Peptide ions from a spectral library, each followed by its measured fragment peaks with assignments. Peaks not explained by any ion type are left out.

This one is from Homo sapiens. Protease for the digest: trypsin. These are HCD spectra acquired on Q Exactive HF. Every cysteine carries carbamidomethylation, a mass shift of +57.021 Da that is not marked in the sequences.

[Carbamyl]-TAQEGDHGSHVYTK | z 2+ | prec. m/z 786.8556
<pre>
129.103; 45.7% = y1-H2O
130.087; 18.3% = y1-NH3
136.076; 7.2% = immonium Y
145.061; 21.6% = b1
147.113; 45.3% = y1
198.087; 38.5% = b2-H2O
200.104; 24.3% = internal AQ
216.099; 8.1% = b2
230.151; 26.3% = y2-H2O
248.161; 89.8% = y2
258.110; 26.5% = internal QE
282.120; 7.1% = internal HGS
344.158; 20.5% = b3
411.223; 100.0% = y3
510.293; 24.9% = y4
523.699; 6.1% = b10-NH3^2
532.215; 24.7% = b10^2
581.748; 7.9% = b11^2
647.351; 9.7% = y5
670.798; 19.4% = y12-NH3^2
714.830; 10.8% = y13^2
734.385; 6.6% = y6
777.849; 7.7% = parent-H2O^2
778.343; 23.3% = parent-NH3^2
791.404; 45.5% = y7
909.330; 6.4% = b9-NH3
910.460; 6.4% = y8-H2O
926.357; 18.4% = b9
928.464; 58.8% = y8
1043.498; 6.8% = y9
1045.401; 6.7% = b10-H2O
1046.402; 19.7% = b10-NH3
1063.422; 22.7% = b10
1100.512; 72.2% = y10
1162.482; 24.8% = b11
1229.557; 43.7% = y11
</pre>
Match confidence: fairly confident